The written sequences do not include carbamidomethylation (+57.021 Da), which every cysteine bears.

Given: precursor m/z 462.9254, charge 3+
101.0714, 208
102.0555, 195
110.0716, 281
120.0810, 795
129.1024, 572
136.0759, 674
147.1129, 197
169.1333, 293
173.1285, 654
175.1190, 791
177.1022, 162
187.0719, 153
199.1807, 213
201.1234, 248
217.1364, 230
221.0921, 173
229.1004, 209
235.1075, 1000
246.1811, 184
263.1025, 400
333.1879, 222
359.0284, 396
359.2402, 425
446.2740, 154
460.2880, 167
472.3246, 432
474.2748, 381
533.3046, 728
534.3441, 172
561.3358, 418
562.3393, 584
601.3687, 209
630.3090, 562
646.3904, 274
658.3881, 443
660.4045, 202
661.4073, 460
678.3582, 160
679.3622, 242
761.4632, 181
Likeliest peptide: KGDTLDVGELALR
Estimated probability: 0.99
Formula: C59H103N17O21 | Calculated mass: 1385.7514 Da | Intensity explained: 21% | Bond coverage: 6 of 12 | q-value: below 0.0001 | Species: Myxococcus xanthus | Order not shown by the fragments: K1-D6, A11-L12
Peaks accounted for:
101.0714, 208 n/a
102.0555, 195 immonium E
110.0716, 281 n/a
120.0810, 795 n/a
129.1024, 572 n/a
136.0759, 674 n/a
147.1129, 197 n/a
169.1333, 293 n/a
173.1285, 654 n/a
175.1190, 791 y1+
177.1022, 162 n/a
187.0719, 153 n/a
199.1807, 213 n/a
201.1234, 248 n/a
217.1364, 230 n/a
221.0921, 173 n/a
229.1004, 209 n/a
235.1075, 1000 n/a
246.1811, 184 n/a
263.1025, 400 n/a
333.1879, 222 n/a
359.0284, 396 n/a
359.2402, 425 y3+
446.2740, 154 n/a
460.2880, 167 n/a
472.3246, 432 y4+
474.2748, 381 n/a
533.3046, 728 n/a
534.3441, 172 n/a
561.3358, 418 n/a
562.3393, 584 n/a
601.3687, 209 y5+
630.3090, 562 b6+
646.3904, 274 n/a
658.3881, 443 y6+
660.4045, 202 n/a
661.4073, 460 n/a
678.3582, 160 n/a
679.3622, 242 n/a
761.4632, 181 n/a

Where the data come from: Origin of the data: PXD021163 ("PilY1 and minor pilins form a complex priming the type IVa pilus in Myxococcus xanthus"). The sample material stems from Myxococcus xanthus DK 1622. Recorded for this sample: strain: DK1622 derivative. Cleavage enzyme: trypsin. Acquired on Q Exactive.